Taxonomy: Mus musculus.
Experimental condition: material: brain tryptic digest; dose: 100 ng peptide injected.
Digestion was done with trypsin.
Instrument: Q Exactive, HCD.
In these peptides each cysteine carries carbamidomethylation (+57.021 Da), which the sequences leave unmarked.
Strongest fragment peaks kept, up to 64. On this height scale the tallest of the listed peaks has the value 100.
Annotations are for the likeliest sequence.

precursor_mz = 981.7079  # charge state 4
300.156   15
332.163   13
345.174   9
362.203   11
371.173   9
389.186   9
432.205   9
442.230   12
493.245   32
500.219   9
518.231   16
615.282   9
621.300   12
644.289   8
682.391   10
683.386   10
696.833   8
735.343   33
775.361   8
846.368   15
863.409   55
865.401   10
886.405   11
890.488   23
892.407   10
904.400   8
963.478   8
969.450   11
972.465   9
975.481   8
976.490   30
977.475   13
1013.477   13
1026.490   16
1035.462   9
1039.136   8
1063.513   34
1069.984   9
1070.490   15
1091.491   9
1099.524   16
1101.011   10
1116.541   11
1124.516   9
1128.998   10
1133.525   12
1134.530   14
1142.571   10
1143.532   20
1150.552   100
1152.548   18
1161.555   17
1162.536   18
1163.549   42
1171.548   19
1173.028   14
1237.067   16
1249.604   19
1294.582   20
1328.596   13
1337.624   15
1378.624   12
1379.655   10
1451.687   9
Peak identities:
  362.203 y3
  493.245 y4
  621.300 y5
  735.343 y6
  863.409 y7
  432.205 y7^2
  976.490 y8
  1063.513 y9
  1150.552 y10
  1249.604 y11
  1451.687 y13
  332.163 b3
  389.186 b4
  518.231 b5
  615.282 b6
  969.450 b19^2
  1099.524 b21^2
  1171.548 b23^2
  1237.067 b24^2
  1294.582 b25^2
  892.407 b26^3
  345.174 y3-17
  846.368 y7-17
  1133.525 y10-17
  371.173 b4-18
  500.219 b5-18
  1134.530 b22-17^2
  1162.536 b23-18^2
  1378.624 b27-18^2
  300.156 internal IGE
Likeliest peptide: SMIGEPTNFVHTAHVGSGDLFSGMN[+0.9840]SVSSIQNQMQSK, probability 0.85; or SMIGEPTNFVHTAHVGSGDLFSGMNSVSSIQNQMQSK with an M+1 precursor, probability 0.05
The extra dalton could be deamidation or an isotope peak.
Mods: deamidation on N25
Calculated mass: 3922.7924 Da
Error: +2.6 ppm
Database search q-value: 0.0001
Protein: CDC42 small effector protein 2 (Cdc42se2, Q8BGH7)
Location: 27-63
Taxon: Mus musculus